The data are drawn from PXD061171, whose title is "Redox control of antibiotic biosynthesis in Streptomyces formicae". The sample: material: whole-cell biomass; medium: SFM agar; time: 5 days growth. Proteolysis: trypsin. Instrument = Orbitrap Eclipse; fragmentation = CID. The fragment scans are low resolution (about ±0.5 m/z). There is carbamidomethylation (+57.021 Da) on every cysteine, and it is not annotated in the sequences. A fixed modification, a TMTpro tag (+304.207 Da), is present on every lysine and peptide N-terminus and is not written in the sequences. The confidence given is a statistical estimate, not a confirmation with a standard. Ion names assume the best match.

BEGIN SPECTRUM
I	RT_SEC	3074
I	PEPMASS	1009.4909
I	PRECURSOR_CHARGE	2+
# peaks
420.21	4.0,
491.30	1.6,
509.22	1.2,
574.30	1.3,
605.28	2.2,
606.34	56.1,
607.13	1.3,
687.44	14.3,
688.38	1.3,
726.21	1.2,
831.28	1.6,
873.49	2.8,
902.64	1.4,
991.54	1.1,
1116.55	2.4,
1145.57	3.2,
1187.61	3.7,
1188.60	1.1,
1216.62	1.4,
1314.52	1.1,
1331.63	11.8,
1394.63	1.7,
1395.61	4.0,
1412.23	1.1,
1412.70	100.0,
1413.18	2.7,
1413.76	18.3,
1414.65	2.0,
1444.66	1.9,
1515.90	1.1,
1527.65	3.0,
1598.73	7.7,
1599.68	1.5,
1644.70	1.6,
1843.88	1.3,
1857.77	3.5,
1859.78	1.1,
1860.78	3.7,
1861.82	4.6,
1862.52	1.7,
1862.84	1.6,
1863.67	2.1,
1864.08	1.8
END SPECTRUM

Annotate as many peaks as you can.
574.30: y5+
687.44: y6+
873.49: y8+
1116.55: y10+
1187.61: y11+
1412.70: y14+
1527.65: y15+
1598.73: y16+
420.21: b1+
491.30: b2+
606.34: b3+
1145.57: b9+
1216.62: b10+
1331.63: b11+
1843.88: b16+
1395.61: y14-NH3+
688.38: y6+ isotope
1599.68: y16+ isotope

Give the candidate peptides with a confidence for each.
DADPGAANEADLAEQAR
Confidence in the match: very high, 99%
Not ruled out: none in contention

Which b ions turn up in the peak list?
b1, b2, b3, b9, b10, b11 and b16.

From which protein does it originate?
DUF5709 domain-containing protein (KY5_5279c, A0A291QFK0), residues 49 to 65.